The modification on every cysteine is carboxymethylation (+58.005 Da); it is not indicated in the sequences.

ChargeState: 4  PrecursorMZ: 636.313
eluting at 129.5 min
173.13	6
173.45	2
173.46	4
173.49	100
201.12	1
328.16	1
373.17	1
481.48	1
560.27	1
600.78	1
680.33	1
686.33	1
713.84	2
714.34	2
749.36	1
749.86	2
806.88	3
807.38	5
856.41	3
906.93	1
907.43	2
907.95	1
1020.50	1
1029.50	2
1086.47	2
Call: SLDGIPFTVDAGGLIHCIEDFHK
Confidence: 0.90
Alternative assignments: -
Molecular formula: C114H172N28O36S
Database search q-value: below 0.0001
Precursor neutral mass: 2541.223 Da
Order not fixed by the main ion series: S1-L2, D3-G4, P6-F7, G12-I15, H16-K23
Ions assigned: 173.13 is a2+ | 807.38 is y14++ isotope | 806.88 is y14++ | 856.41 is y15++ | 714.34 is y12++ isotope | 713.84 is y12++ | 1086.47 is y8+ | 749.86 is y13++ isotope | 907.43 is y16++ isotope | 201.12 is b2+ | 749.36 is y13++ | 686.33 is y18+++ | 373.17 is b4+ | 906.93 is y16++

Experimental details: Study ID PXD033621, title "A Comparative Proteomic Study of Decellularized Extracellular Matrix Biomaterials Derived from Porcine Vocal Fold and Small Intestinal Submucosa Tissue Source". The origin of the sample is Sus scrofa. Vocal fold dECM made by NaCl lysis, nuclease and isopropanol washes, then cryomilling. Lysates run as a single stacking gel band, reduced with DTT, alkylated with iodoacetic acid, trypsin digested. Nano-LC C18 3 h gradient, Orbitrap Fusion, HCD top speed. The sample: material: vocal fold; treatment: decellularized. The proteins underwent trypsin digestion. MS instrument: Orbitrap Fusion.